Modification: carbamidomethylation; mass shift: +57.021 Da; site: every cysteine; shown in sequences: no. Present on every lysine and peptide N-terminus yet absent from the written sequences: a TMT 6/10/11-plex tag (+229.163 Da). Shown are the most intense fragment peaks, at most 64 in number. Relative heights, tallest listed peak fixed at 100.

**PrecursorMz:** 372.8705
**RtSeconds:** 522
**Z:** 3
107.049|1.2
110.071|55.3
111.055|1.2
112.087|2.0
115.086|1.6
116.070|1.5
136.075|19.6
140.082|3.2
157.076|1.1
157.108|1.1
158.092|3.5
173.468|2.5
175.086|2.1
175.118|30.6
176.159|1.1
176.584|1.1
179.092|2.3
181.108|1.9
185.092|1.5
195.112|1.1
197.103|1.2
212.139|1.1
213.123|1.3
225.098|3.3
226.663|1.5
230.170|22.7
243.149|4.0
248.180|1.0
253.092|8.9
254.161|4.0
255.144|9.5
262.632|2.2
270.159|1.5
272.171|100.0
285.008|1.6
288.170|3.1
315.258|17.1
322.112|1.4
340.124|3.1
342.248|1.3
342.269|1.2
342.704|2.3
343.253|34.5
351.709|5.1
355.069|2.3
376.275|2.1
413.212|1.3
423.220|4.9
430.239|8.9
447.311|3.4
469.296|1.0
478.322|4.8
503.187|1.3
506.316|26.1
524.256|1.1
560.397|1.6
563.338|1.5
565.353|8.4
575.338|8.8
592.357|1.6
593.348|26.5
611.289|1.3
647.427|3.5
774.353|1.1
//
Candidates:
- IYSHDPR - 0.98
Error: -2.7 ppm
Share of listed intensity explained: 84%
Backbone bonds with an ion: 5 of 6
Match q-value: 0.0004
Species: Chaetomium thermophilum
Matched peaks:
* 175.118 = y1 +R
* 272.171 = y2 +P
* 524.256 = y4 +HD
* 262.632 = y4++
* 611.289 = y5 +S
* 774.353 = y6 +Y
* 343.253 = b1 +I
* 506.316 = b2 +Y
* 593.348 = b3 +S
* 423.220 = b5++ +HD
* 157.108 = y1-H2O
* 158.092 = y1-NH3
* 254.161 = y2-H2O
* 255.144 = y2-NH3
* 575.338 = b3-H2O
* 315.258 = a1
* 478.322 = a2
* 565.353 = a3
* 197.103 = int SH-CO
* 225.098 = int SH
* 253.092 = int HD
* 322.112 = int SHD-H2O
* 340.124 = int SHD
* 503.187 = int YSHD
* 110.071 = immonium H
* 112.087 = immonium R-NH3
* 136.075 = immonium Y
* 230.170 = tag ion

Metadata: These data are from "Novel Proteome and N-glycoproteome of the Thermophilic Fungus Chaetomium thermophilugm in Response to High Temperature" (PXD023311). Origin (species): Thermochaetoides thermophila. Recorded for this sample: strain: CGMCC 3.17990; material: mycelium; medium: CCM medium; time: 3 days growth; temperature: 30, 50 and 55 °C mixed in one TMT set; fraction: 2. The digesting enzyme was trypsin. Instrument: Q Exactive Plus, HCD.